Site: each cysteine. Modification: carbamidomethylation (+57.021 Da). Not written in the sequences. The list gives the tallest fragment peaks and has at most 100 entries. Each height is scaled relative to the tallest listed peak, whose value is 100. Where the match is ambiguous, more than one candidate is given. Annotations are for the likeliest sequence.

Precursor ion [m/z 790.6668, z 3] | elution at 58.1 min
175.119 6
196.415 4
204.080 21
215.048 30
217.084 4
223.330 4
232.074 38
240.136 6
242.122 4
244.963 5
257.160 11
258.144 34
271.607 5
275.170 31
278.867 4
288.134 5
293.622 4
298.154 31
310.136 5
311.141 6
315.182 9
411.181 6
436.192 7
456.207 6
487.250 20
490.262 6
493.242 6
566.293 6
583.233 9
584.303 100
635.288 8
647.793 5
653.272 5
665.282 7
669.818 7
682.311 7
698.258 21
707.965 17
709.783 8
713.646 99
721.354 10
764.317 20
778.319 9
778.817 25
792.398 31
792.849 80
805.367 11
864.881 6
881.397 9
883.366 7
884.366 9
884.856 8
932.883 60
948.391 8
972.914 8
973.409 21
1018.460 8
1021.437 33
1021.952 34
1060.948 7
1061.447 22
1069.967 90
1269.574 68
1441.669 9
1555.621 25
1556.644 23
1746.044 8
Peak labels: 275.170 y2 +QK, 487.250 y4 +PD, 584.303 y5 +P, 721.354 y6 +H, 881.397 y7 +C, 1018.460 y8 +H, 1441.669 y11 +YIF, 864.881 y14(2+) +GDD, 972.914 y16(2+) +SE, 1021.437 y17(2+) +P, 1069.967 y18(2+) +P, 713.646 y18(3+), 232.074 b2 +AC, 257.160 y2-H2O, 258.144 y2-NH3, 566.293 y5-H2O, 1060.948 y18-H2O(2+), 1061.447 y18-NH3(2+), 884.856 b15-H2O(2+), 204.080 a2, 583.233 int(PPSEGD)
Suggested sequence: ACPPSEGDDYIFHCHPPDQK (almost certain)
Chemical formula: C102H144N28O34S2
Error: -2.3 ppm
Explained intensity: 46%
Cleavages seen: 11 of 19
Precursor neutral mass: 2368.979 Da
Stretches of unproven order: A1-C2, S5-E6, G7-D9, Y10-F12, P17-D18, Q19-K20

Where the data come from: Source organism: Homo sapiens. The sample: strain: K562; treatment: none (nuclear proteome); extract: nuclear extract, FASP digest; method: label-free, SAX fractionation; fraction: SAX pH 5. MS/MS fragmentation: HCD.